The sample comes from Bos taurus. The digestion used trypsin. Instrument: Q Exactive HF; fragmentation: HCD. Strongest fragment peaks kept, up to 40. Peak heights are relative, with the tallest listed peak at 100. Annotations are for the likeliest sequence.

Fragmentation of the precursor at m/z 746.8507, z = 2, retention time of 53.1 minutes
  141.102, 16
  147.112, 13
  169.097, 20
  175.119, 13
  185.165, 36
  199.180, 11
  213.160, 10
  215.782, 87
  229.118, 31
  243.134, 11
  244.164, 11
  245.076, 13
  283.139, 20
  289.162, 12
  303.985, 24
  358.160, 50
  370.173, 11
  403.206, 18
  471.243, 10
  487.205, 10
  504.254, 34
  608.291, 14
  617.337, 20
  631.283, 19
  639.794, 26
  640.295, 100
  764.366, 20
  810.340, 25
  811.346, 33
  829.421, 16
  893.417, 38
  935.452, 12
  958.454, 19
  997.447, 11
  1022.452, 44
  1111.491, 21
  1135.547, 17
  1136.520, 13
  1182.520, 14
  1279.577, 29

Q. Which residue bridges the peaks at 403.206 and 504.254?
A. The gap is 101.048, which matches threonine (T), residue mass 101.048.

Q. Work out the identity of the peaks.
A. 175.119 = y1, 289.162 = y2, 403.206 = y3, 504.254 = y4, 617.337 = y5, 764.366 = y6, 893.417 = y7, 1022.452 = y8, 1135.547 = y9, 229.118 = b2, 358.160 = b3, 471.243 = b4, 829.421 = y7-CH4SO, 958.454 = y8-CH4SO, 487.205 = int(DELE)

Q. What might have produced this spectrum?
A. IDELEEM[Oxidation]LTNNR, 99%

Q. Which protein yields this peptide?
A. NADH dehydrogenase [ubiquinone] iron-sulfur protein 2, mitochondrial (NDUFS2, P17694), residues 255 to 266.

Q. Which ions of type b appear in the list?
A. b2, b3 and b4.

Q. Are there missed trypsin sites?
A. There are none.